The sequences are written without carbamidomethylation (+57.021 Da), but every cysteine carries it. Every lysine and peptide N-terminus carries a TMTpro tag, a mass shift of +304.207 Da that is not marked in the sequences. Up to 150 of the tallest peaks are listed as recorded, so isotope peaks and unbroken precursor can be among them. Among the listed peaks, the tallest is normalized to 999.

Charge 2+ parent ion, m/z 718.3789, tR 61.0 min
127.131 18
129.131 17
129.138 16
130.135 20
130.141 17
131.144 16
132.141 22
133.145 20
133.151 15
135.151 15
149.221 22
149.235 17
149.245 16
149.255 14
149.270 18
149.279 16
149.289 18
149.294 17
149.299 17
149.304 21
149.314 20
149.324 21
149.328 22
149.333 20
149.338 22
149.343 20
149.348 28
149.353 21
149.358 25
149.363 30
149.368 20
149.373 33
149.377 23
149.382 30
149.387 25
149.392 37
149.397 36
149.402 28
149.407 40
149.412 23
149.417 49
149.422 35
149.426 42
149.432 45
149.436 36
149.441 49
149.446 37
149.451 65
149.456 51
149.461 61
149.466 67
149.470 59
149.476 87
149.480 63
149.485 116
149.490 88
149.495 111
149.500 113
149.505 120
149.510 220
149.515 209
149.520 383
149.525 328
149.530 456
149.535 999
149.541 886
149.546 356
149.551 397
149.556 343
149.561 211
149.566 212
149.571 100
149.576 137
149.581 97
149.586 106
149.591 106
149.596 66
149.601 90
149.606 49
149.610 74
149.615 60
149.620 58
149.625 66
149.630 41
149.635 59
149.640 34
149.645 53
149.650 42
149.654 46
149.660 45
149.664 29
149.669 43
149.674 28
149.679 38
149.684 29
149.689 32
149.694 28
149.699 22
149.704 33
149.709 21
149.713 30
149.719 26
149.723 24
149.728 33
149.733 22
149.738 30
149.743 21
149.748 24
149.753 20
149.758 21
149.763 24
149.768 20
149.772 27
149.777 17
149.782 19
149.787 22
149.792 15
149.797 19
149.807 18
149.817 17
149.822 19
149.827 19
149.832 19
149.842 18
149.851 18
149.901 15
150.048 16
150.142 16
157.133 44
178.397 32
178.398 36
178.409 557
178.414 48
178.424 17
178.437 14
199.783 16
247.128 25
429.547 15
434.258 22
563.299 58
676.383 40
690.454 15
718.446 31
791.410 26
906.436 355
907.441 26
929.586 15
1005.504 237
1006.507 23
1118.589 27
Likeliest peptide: EELDDVIALD - 90%
Modified residues: only the fixed ones
Calculated monoisotopic mass: 1434.7414 Da
Error: +1.3 ppm
Cleavages seen: 8 of 9
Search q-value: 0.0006
Species: Homo sapiens
Neutral mass: 1434.743 Da
Residues the ladder does not order: L9-D10
Annotated peaks: y2 247.128, b1 434.258, b2 563.299, b3 676.383, b4 791.410, b5 906.436, b6 1005.504, b7 1118.589, tag reporter 127.131, tag reporter 129.131, tag reporter 129.138, tag reporter 130.135, tag reporter 130.141, tag reporter 131.144, tag reporter 132.141, tag reporter 133.145, tag reporter 133.151, tag reporter 135.151, b5 M+1 907.441, b6 M+1 1006.507

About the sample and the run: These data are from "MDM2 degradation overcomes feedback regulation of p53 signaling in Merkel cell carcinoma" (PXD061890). The specimen is from Homo sapiens. Cleavage enzyme: trypsin. Acquisition: HCD on Orbitrap Fusion Lumos.